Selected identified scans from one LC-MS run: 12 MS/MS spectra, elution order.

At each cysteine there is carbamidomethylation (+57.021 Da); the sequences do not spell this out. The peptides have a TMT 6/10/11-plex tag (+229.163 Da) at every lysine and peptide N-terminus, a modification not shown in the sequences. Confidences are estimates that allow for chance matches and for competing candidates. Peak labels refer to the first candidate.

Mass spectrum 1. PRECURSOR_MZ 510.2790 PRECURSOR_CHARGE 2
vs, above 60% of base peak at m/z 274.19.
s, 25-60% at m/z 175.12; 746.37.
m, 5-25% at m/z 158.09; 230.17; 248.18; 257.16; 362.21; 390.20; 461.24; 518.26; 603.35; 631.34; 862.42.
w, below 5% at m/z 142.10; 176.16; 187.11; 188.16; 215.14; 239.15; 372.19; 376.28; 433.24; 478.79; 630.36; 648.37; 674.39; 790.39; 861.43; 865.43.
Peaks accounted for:
158.09  y1-NH3
175.12  y1
230.17  whole tag
257.16  y2-NH3
274.19  y2
362.21  a1
372.19  y3-NH3
390.20  b1
433.24  a2
461.24  b2
518.26  b3
603.35  a4
630.36  y6
631.34  b4
746.37  b5
Assignment: CAGIDVR
ID confidence: confident
Explained intensity: 85%; Species: Homo sapiens; Order not fixed by the main ion series: none

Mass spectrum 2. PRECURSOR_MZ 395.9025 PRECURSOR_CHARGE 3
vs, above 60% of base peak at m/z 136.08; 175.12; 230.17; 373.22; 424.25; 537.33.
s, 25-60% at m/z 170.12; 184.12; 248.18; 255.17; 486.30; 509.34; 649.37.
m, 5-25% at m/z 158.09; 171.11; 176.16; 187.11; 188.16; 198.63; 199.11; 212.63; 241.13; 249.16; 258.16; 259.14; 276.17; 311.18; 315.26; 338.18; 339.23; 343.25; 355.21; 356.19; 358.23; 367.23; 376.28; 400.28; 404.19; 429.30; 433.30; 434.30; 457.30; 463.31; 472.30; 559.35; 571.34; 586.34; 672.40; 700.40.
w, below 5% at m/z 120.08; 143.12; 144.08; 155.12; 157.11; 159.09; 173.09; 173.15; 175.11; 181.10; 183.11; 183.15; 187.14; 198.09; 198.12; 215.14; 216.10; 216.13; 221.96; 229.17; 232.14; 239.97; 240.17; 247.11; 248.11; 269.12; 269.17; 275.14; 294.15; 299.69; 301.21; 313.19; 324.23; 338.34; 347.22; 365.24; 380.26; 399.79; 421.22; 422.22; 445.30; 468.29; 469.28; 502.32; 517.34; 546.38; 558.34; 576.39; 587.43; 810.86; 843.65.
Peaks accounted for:
136.08  immonium Y
143.12  int(GL-CO)
157.11  y1-H2O
158.09  y1-NH3
171.11  int(GL)
175.12  y1
181.10  int(PT-H2O)
184.12  b1(2+)
187.11  y3(2+)
199.11  int(PT)
212.63  b2(2+)
230.17  whole tag
258.16  y2-H2O
259.14  y2-NH3
269.17  b3(2+)
276.17  y2
339.23  a1
355.21  y3-H2O
356.19  y3-NH3
367.23  b1
373.22  y3
424.25  b2
468.29  y4-H2O
469.28  y4-NH3
486.30  y4
509.34  a3
537.33  b3
649.37  y5
672.40  a4
700.40  b4
Assignment: HGLYLPTR
ID confidence: confident
Explained intensity: 65%; Species: Homo sapiens; Order not fixed by the main ion series: none

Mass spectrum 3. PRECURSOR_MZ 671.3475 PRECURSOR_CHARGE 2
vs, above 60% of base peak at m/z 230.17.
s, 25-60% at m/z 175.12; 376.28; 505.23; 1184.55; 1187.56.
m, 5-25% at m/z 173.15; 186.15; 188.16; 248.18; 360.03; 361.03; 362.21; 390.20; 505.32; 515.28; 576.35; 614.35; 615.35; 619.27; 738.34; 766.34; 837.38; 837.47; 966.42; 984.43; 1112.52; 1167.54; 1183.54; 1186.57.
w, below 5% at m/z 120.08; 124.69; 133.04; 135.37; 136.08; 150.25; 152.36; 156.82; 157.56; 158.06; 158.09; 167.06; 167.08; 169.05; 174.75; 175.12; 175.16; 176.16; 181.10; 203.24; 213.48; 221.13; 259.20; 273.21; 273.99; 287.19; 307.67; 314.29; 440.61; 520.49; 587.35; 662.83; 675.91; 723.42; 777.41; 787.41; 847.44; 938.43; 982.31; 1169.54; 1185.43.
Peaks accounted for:
120.08  immonium F
133.04  immonium C(cam)
230.17  whole tag
362.21  a1
376.28  y1
390.20  b1
505.23  b2
505.32  y2
576.35  y3
619.27  b3
662.83  p-NH3(2+)
723.42  y4
738.34  a4
766.34  b4
837.38  b5
837.47  y5
966.42  b6
Assignment: CDNFAEK
ID confidence: confident
Explained intensity: 51%; Species: Homo sapiens; Order not fixed by the main ion series: none

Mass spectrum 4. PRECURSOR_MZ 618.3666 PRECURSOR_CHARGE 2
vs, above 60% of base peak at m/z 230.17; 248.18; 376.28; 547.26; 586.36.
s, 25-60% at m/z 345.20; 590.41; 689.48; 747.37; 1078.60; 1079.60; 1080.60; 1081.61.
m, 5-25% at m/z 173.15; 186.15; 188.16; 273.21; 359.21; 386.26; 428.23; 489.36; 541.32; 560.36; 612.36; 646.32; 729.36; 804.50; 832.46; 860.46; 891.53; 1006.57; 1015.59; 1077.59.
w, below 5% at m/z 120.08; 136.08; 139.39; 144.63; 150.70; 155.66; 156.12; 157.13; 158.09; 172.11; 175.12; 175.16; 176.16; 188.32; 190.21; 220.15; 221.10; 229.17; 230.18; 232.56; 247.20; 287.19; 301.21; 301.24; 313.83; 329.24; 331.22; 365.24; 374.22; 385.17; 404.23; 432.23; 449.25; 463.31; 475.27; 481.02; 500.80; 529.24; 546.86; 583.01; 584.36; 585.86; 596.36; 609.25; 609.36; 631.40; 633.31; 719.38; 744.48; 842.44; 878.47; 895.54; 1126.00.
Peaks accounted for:
230.17  whole tag
345.20  b1
376.28  y1
404.23  a2
432.23  b2
489.36  y2
529.24  b3-H2O
547.26  b3
590.41  y3
609.36  p-H2O(2+)
646.32  b4
689.48  y4
719.38  a5
729.36  b5-H2O
747.37  b5
804.50  y5
832.46  a6
842.44  b6-H2O
860.46  b6
891.53  y6
Assignment: DSDVTLK
ID confidence: confident
Explained intensity: 48%; Species: Homo sapiens; Order not fixed by the main ion series: none

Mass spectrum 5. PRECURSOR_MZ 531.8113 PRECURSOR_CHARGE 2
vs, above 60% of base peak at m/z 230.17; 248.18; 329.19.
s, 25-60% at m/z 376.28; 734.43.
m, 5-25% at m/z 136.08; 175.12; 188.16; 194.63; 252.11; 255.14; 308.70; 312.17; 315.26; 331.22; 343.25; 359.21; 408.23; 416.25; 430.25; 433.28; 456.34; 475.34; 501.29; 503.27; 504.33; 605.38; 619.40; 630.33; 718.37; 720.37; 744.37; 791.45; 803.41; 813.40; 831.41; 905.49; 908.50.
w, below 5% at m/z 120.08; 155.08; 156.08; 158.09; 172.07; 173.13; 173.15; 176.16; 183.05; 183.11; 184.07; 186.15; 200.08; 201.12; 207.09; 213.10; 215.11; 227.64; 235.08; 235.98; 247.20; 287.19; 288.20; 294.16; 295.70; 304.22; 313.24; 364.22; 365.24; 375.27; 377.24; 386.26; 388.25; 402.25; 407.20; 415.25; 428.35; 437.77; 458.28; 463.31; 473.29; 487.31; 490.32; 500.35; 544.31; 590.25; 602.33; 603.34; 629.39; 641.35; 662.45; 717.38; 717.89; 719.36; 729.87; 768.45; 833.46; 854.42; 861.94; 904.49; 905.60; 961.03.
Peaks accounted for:
136.08  immonium Y
158.09  y1-NH3
175.12  y1
230.17  whole tag
255.14  y2-NH3
312.17  y3-NH3
315.26  a1
329.19  y3
343.25  b1
428.35  a2
456.34  b2
590.25  y5-NH3
619.40  b3
720.37  y6
734.43  b4
791.45  b5
Assignment: LIYDGPR
ID confidence: fairly confident
Explained intensity: 42%; Species: Homo sapiens; Order not fixed by the main ion series: none

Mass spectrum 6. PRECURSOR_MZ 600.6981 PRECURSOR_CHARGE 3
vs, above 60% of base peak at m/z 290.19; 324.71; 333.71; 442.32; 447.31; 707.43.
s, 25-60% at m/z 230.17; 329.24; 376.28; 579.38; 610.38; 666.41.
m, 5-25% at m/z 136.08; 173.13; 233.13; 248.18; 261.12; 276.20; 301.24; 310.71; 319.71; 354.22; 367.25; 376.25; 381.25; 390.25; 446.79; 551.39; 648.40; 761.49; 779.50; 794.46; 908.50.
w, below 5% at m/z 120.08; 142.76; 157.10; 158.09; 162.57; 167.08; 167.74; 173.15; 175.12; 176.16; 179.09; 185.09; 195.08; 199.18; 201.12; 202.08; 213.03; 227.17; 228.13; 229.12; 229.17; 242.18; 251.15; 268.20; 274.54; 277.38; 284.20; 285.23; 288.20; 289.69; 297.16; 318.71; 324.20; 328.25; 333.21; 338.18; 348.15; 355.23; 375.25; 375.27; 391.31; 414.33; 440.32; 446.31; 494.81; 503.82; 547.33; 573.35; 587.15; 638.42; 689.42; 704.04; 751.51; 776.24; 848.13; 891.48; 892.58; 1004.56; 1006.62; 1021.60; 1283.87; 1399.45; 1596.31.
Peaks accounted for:
136.08  immonium Y
157.10  int(SP-CO)
167.08  int(SP-H2O)
173.13  int(SI-CO)
185.09  int(SP)
199.18  int(IL-CO)
201.12  int(SI)
202.08  int(NS)
227.17  int(IL)
228.13  int(LN)
230.17  whole tag
233.13  int(PY-CO)
251.15  int(IH)
261.12  int(PY)
290.19  b3(2+)
301.24  a1
324.71  b4-H2O(2+)
329.24  b1
333.71  b4(2+)
338.18  int(IHS)
348.15  int(SPY)
354.22  y4(2+)
376.28  y1
381.25  b5-H2O(2+)
390.25  b5(2+)
414.33  a2
442.32  b2
446.79  b6(2+)
447.31  y2
494.81  b7-H2O(2+)
503.82  b7(2+)
547.33  b8(2+)
551.39  a3
579.38  b3
610.38  y3
638.42  a4
648.40  b4-H2O
666.41  b4
689.42  y4-H2O
707.43  y4
751.51  a5
761.49  b5-H2O
779.50  b5
794.46  y5
891.48  y6-NH3
892.58  b6
908.50  y6
1004.56  y7-NH3
1006.62  b7
1021.60  y7
Assignment: VIHSILNSPYAK
ID confidence: confident
Explained intensity: 85%; Order not fixed by the main ion series: none

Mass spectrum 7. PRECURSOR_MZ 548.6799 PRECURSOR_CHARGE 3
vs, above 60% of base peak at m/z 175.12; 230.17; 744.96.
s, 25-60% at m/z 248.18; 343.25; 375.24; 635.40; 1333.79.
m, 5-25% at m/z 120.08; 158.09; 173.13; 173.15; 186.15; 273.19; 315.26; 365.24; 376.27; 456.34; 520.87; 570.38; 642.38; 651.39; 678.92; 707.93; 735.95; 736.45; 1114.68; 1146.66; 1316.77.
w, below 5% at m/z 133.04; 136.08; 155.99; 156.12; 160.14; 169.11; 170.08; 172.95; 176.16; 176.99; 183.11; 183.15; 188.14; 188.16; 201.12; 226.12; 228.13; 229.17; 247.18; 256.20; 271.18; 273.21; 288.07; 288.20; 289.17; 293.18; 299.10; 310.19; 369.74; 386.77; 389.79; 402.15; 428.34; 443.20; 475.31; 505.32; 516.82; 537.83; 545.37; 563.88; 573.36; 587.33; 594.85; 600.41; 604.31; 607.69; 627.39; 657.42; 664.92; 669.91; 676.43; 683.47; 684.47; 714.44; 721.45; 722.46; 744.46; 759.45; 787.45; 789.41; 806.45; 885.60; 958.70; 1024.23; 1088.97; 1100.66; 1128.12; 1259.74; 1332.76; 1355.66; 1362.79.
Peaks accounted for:
158.09  y1-NH3
175.12  y1
230.17  whole tag
271.18  y2-NH3
288.20  y2
315.26  a1
343.25  b1
375.24  y3
428.34  a2
456.34  b2
520.87  b5(2+)
537.83  y7(2+)
570.38  b3
587.33  int(KND)
594.85  y8(2+)
604.31  y5
635.40  b7(2+)
642.38  y9-H2O(2+)
651.39  y9(2+)
669.91  b8-H2O(2+)
678.92  b8(2+)
683.47  b4
Assignment: LLNLKNDSLR
ID confidence: confident
Explained intensity: 48%; Species: Homo sapiens; Order not fixed by the main ion series: N6-D7

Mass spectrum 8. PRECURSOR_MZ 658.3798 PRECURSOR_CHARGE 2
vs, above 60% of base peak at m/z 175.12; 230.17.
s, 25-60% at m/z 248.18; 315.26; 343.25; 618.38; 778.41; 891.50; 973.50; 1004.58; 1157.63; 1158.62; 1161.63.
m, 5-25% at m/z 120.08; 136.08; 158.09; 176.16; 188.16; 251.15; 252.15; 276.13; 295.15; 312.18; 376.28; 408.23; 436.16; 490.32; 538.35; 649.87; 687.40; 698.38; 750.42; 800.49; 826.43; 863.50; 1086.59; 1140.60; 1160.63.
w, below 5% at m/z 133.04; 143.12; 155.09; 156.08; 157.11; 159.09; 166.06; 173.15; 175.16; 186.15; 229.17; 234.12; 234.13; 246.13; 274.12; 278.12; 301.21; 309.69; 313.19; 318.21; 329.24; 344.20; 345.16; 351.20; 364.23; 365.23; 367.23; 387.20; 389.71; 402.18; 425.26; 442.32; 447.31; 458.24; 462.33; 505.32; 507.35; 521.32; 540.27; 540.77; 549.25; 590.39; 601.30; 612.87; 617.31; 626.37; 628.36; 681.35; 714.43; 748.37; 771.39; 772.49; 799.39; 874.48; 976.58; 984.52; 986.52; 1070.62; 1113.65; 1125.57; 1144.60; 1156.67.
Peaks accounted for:
120.08  immonium F
133.04  immonium C(cam)
157.11  y1-H2O
158.09  y1-NH3
175.12  y1
230.17  whole tag
246.13  int(CL-CO)
251.15  int(LH)
274.12  int(CL)
276.13  int(FQ)
295.15  y2-NH3
312.18  y2
315.26  a1
343.25  b1
364.23  int(LLH)
387.20  int(CLL)
402.18  int(QCL)
408.23  y3-NH3
425.26  y3
436.16  int(FQC)
462.33  a2
490.32  b2
521.32  y4-NH3
538.35  y4
549.25  int(FQCL)
590.39  a3
618.38  b3
649.87  p-NH3(2+)
681.35  y5-NH3
698.38  y5
750.42  a4
778.41  b4
826.43  y6
863.50  a5
891.50  b5
973.50  y7
976.58  a6
1004.58  b6
Assignment: LFQCLLHR
ID confidence: confident
Explained intensity: 62%; Species: Homo sapiens; Order not fixed by the main ion series: none

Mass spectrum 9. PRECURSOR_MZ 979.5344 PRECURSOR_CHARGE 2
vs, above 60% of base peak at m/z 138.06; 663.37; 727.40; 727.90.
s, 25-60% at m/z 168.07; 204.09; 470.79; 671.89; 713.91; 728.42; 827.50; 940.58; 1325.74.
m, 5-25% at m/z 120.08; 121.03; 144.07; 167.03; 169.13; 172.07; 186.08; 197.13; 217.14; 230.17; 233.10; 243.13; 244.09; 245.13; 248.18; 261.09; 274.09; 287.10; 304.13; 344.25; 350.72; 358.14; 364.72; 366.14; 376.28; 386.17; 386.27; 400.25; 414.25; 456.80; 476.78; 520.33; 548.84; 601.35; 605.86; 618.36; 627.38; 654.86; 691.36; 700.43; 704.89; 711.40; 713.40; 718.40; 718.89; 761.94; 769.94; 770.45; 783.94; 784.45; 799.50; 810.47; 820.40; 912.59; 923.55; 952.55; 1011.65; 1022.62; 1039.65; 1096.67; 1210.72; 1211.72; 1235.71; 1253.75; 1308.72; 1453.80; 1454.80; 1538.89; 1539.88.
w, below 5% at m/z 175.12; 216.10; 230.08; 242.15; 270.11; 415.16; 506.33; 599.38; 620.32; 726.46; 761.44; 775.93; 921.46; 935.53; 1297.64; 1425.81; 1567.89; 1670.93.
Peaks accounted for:
230.17  whole tag
243.13  y2-H2O
287.10  int(GND)
358.14  int(NDQ)
386.17  int(VGND)
386.27  b1
415.16  int(GNDQ)
520.33  b7(2+)
548.84  b8(2+)
599.38  b3
605.86  b9(2+)
654.86  b10-NH3(2+)
663.37  b10(2+)
700.43  a4
711.40  b4-NH3
718.40  b11-H2O(2+)
718.89  b11-NH3(2+)
727.40  b11(2+)
727.90  b11(2+) M+1
728.42  b4
783.94  b12(2+)
784.45  b12(2+) M+1
799.50  a5
810.47  b5-NH3
827.50  b5
912.59  a6
923.55  b6-NH3
940.58  b6
1011.65  a7
1022.62  b7-NH3
1039.65  b7
1096.67  b8
1210.72  b9
1211.72  b9 M+1
1308.72  b10-NH3
1325.74  b10
1425.81  a11
1453.80  b11
1454.80  b11 M+1
Assignment: RVNEVIVGNDQLMEI
ID confidence: confident
Explained intensity: 50%; Species: Homo sapiens; Order not fixed by the main ion series: V2-N3, M13-I15

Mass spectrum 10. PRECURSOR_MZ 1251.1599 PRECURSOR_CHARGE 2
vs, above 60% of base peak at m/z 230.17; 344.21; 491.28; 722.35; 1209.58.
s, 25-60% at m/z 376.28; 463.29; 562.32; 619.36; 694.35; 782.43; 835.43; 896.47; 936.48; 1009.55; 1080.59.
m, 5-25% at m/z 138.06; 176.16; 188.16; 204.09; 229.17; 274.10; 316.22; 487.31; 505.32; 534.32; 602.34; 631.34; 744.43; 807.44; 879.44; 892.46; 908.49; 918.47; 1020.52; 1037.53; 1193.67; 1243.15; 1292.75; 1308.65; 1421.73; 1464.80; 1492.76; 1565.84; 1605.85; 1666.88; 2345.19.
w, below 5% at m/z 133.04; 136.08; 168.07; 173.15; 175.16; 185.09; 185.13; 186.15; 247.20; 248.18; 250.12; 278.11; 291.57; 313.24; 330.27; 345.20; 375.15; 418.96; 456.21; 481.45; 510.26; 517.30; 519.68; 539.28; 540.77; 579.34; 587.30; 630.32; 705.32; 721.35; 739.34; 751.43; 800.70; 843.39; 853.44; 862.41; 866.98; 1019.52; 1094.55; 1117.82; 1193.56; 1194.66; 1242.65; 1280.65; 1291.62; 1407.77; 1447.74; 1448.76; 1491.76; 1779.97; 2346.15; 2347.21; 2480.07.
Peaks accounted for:
133.04  immonium C(cam)
136.08  immonium Y
185.13  int(IA)
230.17  whole tag
250.12  int(NY-CO)
274.10  int(TGD)
278.11  int(NY)
316.22  a1
344.21  b1
375.15  int(TTGD)
376.28  y1
463.29  a2
487.31  y2-H2O
491.28  b2
505.32  y2
534.32  a3
562.32  b3
602.34  y3-NH3
619.36  y3
694.35  a4
705.32  b4-NH3
722.35  b4
782.43  y4
807.44  a5
835.43  b5
879.44  y5-NH3
896.47  y5
908.49  a6
918.47  b6-H2O
936.48  b6
1009.55  y6
1019.52  b7-H2O
1037.53  b7
1080.59  y7
1094.55  b8
1193.67  y8
1209.58  b9
1242.65  p-NH3(2+)
1243.15  p-NH3(2+) M+1
1280.65  a10
1291.62  b10-NH3
1292.75  y9
1308.65  b10
1407.77  y10
1421.73  b11
1464.80  y11
1492.76  b12
1565.84  y12
1605.85  b13
1666.88  y13
1779.97  y14
Assignment: NFACLTTGDVIAINYNEK
ID confidence: confident
Explained intensity: 86%; Species: Homo sapiens; Order not fixed by the main ion series: none

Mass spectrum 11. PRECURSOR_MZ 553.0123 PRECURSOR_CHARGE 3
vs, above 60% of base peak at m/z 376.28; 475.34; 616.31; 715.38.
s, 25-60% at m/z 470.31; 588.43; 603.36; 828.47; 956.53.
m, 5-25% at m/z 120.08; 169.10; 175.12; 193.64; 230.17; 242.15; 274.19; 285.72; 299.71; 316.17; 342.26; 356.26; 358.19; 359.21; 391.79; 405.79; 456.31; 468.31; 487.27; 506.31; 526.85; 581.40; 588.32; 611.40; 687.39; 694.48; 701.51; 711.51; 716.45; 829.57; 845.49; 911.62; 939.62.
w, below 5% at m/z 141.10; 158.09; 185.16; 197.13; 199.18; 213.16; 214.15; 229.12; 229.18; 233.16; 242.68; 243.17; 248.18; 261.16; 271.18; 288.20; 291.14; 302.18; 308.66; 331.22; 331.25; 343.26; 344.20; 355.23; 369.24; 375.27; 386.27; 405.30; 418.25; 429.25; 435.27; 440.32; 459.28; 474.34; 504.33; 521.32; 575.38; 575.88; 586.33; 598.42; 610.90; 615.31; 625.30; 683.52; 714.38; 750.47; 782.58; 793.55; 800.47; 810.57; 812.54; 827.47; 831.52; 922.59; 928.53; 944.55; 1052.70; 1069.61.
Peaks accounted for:
185.16  int(VL-CO)
213.16  int(VL)
214.15  int(LQ-CO)
229.12  int(EV)
230.17  whole tag
242.15  int(LQ)
331.22  a1
355.23  int(LQL)
359.21  b1
376.28  y1
459.28  a2
475.34  y2
487.27  b2
588.32  a3
588.43  y3
616.31  b3
687.39  a4
701.51  y4
715.38  b4
800.47  a5
812.54  y5-NH3
828.47  b5
829.57  y5
928.53  a6
956.53  b6
1069.61  b7
Assignment: EQEVLQLLVK
ID confidence: confident
Explained intensity: 58%; Species: Homo sapiens; Order not fixed by the main ion series: none
Likely co-fragmented peptide: RVLLVELPAFLR/3 at m/z 552.36, with y1 175.12, y2 288.20, y3 435.27, y4 506.31, b3 598.42, y5 603.36, b4 711.51, y6 716.45, b5 810.57, y7 845.49, b6 939.62, y8 944.55, b7 1052.70

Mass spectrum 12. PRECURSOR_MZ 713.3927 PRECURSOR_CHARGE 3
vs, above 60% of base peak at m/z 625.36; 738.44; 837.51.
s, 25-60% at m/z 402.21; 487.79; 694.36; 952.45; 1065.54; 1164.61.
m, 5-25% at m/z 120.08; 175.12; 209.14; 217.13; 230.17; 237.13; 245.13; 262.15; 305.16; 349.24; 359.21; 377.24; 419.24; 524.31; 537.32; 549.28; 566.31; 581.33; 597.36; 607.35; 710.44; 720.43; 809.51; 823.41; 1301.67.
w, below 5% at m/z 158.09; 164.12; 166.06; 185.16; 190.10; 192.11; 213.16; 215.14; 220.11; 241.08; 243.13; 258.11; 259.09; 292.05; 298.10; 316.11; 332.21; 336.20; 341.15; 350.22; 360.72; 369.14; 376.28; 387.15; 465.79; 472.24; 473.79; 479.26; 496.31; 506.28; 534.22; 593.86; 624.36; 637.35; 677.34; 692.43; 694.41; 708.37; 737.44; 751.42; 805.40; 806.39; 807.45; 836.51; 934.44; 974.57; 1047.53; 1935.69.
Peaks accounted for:
120.08  immonium F
158.09  y1-NH3
175.12  y1
185.16  int(LV-CO)
209.14  int(VH-CO)
213.16  int(LV)
215.14  int(TL)
217.13  int(FP-CO)
230.17  whole tag
237.13  int(VH)
241.08  int(EE-H2O)
243.13  int(LE)
245.13  int(FP)
258.11  int(EGA)
259.09  int(EE)
298.10  int(EEG-H2O)
305.16  y2-NH3
316.11  int(EEG)
336.20  int(VHV)
349.24  a1
350.22  int(LVH)
377.24  b1
387.15  int(EEGA)
402.21  y3-NH3
419.24  y3
479.26  int(HVLE)
487.79  b6(2+)
496.31  a2
524.31  b2
537.32  b7(2+)
549.28  y4-NH3
566.31  y4
593.86  b8(2+)
597.36  a3
607.35  b3-H2O
625.36  b3
637.35  y5
677.34  y6-NH3
694.36  y6
710.44  a4
720.43  b4-H2O
738.44  b4
751.42  b11(2+)
805.40  y7-H2O
806.39  y7-NH3
809.51  a5
823.41  y7
837.51  b5
934.44  y8-H2O
952.45  y8
974.57  b6
1047.53  y9-H2O
1065.54  y9
1164.61  y10
1301.67  y11
Assignment: FFTLVHVLEEGAFPFR
ID confidence: confident
Explained intensity: 91%; Species: Homo sapiens; Order not fixed by the main ion series: P14-F15

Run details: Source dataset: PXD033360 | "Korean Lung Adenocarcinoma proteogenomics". Sample origin: Homo sapiens. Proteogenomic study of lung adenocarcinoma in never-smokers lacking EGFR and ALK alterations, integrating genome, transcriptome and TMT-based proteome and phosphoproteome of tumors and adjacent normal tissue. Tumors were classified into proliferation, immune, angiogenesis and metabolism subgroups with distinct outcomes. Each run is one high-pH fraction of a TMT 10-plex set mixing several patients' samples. The protein sample was treated with trypsin for digestion. Which instrument and fragmentation? Q Exactive and HCD.